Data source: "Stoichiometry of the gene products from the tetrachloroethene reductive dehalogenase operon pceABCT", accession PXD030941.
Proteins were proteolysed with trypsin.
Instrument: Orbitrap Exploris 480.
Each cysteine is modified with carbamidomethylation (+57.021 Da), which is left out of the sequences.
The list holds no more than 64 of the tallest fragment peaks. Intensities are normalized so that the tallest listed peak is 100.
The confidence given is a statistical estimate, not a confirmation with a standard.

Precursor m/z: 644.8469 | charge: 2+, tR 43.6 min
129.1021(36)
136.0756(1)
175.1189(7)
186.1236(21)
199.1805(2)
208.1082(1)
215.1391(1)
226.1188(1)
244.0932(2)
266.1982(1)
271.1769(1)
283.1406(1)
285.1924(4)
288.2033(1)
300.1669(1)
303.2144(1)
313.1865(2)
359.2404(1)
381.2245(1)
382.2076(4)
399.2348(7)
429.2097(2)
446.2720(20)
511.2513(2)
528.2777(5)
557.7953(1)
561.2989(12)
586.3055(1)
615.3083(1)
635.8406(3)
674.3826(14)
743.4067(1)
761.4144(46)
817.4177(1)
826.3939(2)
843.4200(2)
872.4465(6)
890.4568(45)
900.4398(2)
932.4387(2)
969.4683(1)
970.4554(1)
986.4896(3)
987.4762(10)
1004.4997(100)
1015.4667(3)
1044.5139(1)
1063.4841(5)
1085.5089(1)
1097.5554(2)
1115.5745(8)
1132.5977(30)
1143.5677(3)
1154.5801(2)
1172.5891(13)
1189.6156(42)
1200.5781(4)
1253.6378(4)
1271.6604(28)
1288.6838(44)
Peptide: VGKNESLDSALR
Match confidence: firm, 99%
Formula: C53H93N17O20
Calculated monoisotopic mass: 1287.6783 Da
Precursor error: +0.8 ppm
Bonds covered: 11 of 11
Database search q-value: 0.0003
Matched peaks:
| m/z | ion |
|---|---|
| 129.1021 | a2 |
| 175.1189 | y1 |
| 186.1236 | internal GK |
| 244.0932 | internal NE |
| 271.1769 | y2-NH3 |
| 285.1924 | b3 |
| 288.2033 | y2 |
| 300.1669 | internal GKN |
| 359.2404 | y3 |
| 381.2245 | b4-H2O |
| 382.2076 | b4-NH3 |
| 399.2348 | b4 |
| 429.2097 | internal GKNE |
| 446.2720 | y4 |
| 511.2513 | b5-NH3 |
| 528.2777 | b5 |
| 557.7953 | b11++ |
| 561.2989 | y5 |
| 586.3055 | y11-H2O++ |
| 615.3083 | b6 |
| 635.8406 | prec-H2O++ |
| 674.3826 | y6 |
| 743.4067 | y7-H2O |
| 761.4144 | y7 |
| 826.3939 | b8-NH3 |
| 843.4200 | b8 |
| 872.4465 | y8-H2O |
| 890.4568 | y8 |
| 986.4896 | y9-H2O |
| 987.4762 | y9-NH3 |
| 1004.4997 | y9 |
| 1097.5554 | b11-NH3 |
| 1115.5745 | y10-NH3 |
| 1132.5977 | y10 |
| 1172.5891 | y11-NH3 |
| 1189.6156 | y11 |
| 1288.6838 | prec |